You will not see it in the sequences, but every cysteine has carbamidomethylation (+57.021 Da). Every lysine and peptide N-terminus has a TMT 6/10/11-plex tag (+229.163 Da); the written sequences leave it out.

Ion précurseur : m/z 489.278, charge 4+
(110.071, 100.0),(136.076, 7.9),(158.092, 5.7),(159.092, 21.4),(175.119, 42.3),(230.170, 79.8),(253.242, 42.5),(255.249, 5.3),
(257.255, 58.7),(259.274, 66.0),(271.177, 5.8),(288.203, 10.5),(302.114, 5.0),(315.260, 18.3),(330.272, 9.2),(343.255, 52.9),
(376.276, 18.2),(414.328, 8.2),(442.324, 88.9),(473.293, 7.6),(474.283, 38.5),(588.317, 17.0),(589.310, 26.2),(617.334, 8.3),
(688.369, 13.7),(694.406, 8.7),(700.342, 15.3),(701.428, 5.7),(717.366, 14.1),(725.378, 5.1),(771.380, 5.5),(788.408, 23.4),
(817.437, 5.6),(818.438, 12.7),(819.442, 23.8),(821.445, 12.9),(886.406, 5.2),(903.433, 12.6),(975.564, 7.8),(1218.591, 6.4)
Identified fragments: 175.119: y(1)+ +R, 288.203: y(2)+ +I, 474.283: y(3)+ +W, 589.310: y(4)+ +D, 717.366: y(5)+ +Q, 788.408: y(6)+ +A, 903.433: y(7)+ +D, 688.369: y(9)++ +DK, 343.255: b(1)+ +I, 442.324: b(2)+ +V, 694.406: b(4)+ +HD, 158.092: y(1)-NH3+, 271.177: y(2)-NH3+, 700.342: y(5)-NH3+, 771.380: y(6)-NH3+, 886.406: y(7)-NH3+, 315.260: a(1)+, 414.328: a(2)+, 302.114: int(DW), 473.293: int(DK), 588.317: int(DKD), 725.378: int(HDKD), 110.071: imm(H), 159.092: imm(W), 230.170: intact tag
Match: IVHDKDAQDWIR
Assignment confidence: 0.99
Also possible: nothing close
PTMs: only the fixed ones | Formula: C82[13C]8H142N22[15N]2O24 | Intensity explained: 68% | Cleavages seen: 11 of 11 | Protein's organism: Mytilus galloprovincialis | Residues whose order the peaks leave open: none

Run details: Sample organism: Mytilus galloprovincialis. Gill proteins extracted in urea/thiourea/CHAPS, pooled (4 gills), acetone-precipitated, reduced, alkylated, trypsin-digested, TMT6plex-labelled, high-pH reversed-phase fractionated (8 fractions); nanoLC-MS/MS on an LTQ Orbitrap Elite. Sample conditions: run type: fraction series; material: gills; mixed conditions: control, solvent control (acetone) and TDCPP 10 µg/L at 7 and 28 days; extract: high pH reversed-phase peptide fraction; fraction: fraction 5. Protein digestion was performed with trypsin. Instrument of acquisition: LTQ Orbitrap Elite.